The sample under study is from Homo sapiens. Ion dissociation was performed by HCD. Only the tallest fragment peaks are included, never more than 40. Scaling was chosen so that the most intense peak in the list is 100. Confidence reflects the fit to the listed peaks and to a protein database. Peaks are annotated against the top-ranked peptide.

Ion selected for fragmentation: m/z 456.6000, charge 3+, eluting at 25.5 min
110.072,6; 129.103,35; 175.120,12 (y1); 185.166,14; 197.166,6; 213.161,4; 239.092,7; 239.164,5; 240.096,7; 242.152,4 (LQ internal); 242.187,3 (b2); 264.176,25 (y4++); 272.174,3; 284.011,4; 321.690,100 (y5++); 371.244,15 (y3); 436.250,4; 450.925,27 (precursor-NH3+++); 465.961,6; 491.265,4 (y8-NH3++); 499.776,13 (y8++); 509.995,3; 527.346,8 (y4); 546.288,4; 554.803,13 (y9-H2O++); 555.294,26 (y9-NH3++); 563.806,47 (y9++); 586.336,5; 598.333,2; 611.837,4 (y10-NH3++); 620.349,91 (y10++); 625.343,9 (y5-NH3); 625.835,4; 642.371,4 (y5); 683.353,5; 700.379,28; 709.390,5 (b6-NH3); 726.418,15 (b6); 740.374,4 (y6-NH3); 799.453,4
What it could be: {"KLQQLDDRPVR": "secure, 99%"}
Molecular formula: C58H102N20O18
Calculated mass: 1366.7681 Da
Precursor error: +7.4 ppm
Share of listed intensity explained: 74%
Protein: Centrosomal protein of 72 kDa (CEP72, Q9P209)
Species: Homo sapiens
Order not fixed by the main ion series: Q4-D6, P9-V10